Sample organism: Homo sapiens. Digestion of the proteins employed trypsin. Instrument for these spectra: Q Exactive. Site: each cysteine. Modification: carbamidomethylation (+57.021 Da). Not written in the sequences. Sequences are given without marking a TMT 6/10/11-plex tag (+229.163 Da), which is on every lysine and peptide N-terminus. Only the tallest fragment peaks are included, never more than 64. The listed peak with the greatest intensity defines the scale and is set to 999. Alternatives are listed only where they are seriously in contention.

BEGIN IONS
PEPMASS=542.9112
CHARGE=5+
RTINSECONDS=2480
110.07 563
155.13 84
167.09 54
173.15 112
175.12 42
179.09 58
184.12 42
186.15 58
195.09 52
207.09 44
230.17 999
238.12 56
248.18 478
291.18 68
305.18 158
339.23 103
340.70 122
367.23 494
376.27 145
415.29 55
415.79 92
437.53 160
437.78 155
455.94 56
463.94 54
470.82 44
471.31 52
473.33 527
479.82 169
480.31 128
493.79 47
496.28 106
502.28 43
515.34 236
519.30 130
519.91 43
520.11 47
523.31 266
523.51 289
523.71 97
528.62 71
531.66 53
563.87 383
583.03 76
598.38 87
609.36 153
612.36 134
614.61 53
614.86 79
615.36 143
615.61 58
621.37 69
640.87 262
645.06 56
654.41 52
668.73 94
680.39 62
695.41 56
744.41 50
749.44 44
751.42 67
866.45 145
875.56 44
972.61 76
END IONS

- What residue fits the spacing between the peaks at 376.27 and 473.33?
  The residue matching the gap of 97.06 is proline (P), residue mass 97.05.

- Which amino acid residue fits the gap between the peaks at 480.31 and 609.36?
  The two peaks differ by 129.05; this matches glutamate (E), residue mass 129.04.

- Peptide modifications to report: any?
  Yes, modified as follows: phosphorylation on S10.

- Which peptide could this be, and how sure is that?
  HLEAADKGHS[Phospho]PAQKPK (99%)

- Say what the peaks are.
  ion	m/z
y(1)	376.27
y(2)	473.33
y(3)^2	415.79
y(4)^2	479.82
y(5)^2	515.34
y(6)^2	563.87
y(9)^2	744.41
b(1)	367.23
b(1)^2	184.12
b(2)	480.31
b(3)	609.36
b(3)^2	305.18
b(4)	680.39
b(4)^2	340.70
b(5)	751.42
b(6)	866.45
b(7)^2	612.36
b(8)^2	640.87
y(4)-NH3^2	471.31
y(7)-H3PO4^2	598.38
a(1)	339.23
prec-H3PO4^5	523.31
int(GH-CO)	167.09
int(GH)	195.09
int(KG)	415.29
int(AADK)	615.36
int(PAQK)	654.41
imm. H	110.07
cleaved tag	230.17
prec-H3PO4^5 13C	523.51
prec-H3PO4^5 13C2	523.71